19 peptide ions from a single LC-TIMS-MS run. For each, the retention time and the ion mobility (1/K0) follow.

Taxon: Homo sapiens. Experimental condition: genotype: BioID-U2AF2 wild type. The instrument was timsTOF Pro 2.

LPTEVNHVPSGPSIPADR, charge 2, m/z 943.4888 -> 1/K0 1.145, RT 55.6 min
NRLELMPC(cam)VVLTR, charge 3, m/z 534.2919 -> 1/K0 0.838, RT 72.0 min
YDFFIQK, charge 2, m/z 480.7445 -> 1/K0 0.843, RT 62.2 min
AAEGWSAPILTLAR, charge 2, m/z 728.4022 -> 1/K0 1.032, RT 83.0 min
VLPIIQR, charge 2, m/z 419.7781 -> 1/K0 0.787, RT 55.5 min
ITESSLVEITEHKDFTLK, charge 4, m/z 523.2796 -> 1/K0 0.835, RT 68.9 min
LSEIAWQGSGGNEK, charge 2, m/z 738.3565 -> 1/K0 1.009, RT 50.4 min
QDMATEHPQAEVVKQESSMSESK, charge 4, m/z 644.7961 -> 1/K0 0.947, RT 41.6 min
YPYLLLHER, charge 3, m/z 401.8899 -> 1/K0 0.778, RT 57.3 min
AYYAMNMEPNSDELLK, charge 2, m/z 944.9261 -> 1/K0 1.160, RT 72.6 min
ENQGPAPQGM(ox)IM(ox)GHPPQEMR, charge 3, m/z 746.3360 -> 1/K0 0.930, RT 39.3 min
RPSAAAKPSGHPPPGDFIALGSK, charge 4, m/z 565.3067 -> 1/K0 0.944, RT 43.1 min
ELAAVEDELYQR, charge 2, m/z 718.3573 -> 1/K0 1.005, RT 62.8 min
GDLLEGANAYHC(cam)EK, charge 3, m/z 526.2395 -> 1/K0 0.853, RT 43.7 min
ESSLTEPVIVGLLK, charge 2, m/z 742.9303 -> 1/K0 1.014, RT 87.4 min
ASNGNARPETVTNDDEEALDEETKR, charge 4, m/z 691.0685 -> 1/K0 0.935, RT 42.4 min
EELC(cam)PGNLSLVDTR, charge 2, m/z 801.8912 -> 1/K0 1.063, RT 68.1 min
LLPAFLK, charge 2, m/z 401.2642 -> 1/K0 0.807, RT 67.9 min
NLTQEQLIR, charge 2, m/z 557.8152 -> 1/K0 0.906, RT 48.9 min